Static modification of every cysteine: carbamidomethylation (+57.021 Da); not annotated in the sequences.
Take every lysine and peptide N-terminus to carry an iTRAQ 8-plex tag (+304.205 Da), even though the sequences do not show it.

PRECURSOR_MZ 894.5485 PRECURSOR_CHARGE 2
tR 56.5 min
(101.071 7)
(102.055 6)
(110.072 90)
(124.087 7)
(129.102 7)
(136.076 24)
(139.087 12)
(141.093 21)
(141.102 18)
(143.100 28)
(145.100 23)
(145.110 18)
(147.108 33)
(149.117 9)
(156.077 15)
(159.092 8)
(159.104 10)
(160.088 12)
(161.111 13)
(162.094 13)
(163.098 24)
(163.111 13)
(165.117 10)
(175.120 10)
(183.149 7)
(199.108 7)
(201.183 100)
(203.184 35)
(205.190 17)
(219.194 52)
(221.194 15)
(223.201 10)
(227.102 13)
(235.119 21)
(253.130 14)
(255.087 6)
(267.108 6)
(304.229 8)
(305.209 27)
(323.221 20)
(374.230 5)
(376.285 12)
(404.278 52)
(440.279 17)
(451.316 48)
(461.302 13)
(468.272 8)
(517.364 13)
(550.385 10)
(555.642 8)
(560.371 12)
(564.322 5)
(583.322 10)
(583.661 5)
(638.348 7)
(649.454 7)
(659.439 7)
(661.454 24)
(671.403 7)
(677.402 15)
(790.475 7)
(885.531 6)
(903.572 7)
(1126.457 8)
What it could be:
1) VICILSHPIK | 99%
Theoretical neutral mass: 1787.0953 Da; Error: -7.2 ppm; Matched intensity: 28%; Precursor neutral mass: 1787.082 Da; Stretches of unproven order: S6-H7, P8-I9
Peak labels:
(101.071 7) n/a
(102.055 6) n/a
(110.072 90) H immonium
(124.087 7) n/a
(129.102 7) n/a
(136.076 24) n/a
(139.087 12) n/a
(141.093 21) n/a
(141.102 18) n/a
(143.100 28) n/a
(145.100 23) n/a
(145.110 18) n/a
(147.108 33) n/a
(149.117 9) n/a
(156.077 15) n/a
(159.092 8) n/a
(159.104 10) n/a
(160.088 12) n/a
(161.111 13) n/a
(162.094 13) n/a
(163.098 24) n/a
(163.111 13) n/a
(165.117 10) n/a
(175.120 10) n/a
(183.149 7) n/a
(199.108 7) n/a
(201.183 100) n/a
(203.184 35) n/a
(205.190 17) n/a
(219.194 52) n/a
(221.194 15) n/a
(223.201 10) n/a
(227.102 13) n/a
(235.119 21) n/a
(253.130 14) n/a
(255.087 6) n/a
(267.108 6) n/a
(304.229 8) n/a
(305.209 27) whole tag
(323.221 20) n/a
(374.230 5) n/a
(376.285 12) a1
(404.278 52) b1
(440.279 17) n/a
(451.316 48) y1
(461.302 13) n/a
(468.272 8) n/a
(517.364 13) b2
(550.385 10) n/a
(555.642 8) n/a
(560.371 12) n/a
(564.322 5) b7++
(583.322 10) n/a
(583.661 5) n/a
(638.348 7) n/a
(649.454 7) n/a
(659.439 7) n/a
(661.454 24) y3
(671.403 7) n/a
(677.402 15) b3
(790.475 7) b4
(885.531 6) y5
(903.572 7) b5
(1126.457 8) n/a

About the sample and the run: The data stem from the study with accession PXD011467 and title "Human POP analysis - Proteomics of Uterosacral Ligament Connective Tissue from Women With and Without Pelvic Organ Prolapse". The sample comes from Homo sapiens. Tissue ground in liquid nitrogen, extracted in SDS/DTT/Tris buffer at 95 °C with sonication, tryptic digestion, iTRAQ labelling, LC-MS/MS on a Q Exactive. Conditions of this sample: material: uterosacral ligament connective tissue. Peptides were generated by digestion with trypsin. Instrument: Q Exactive.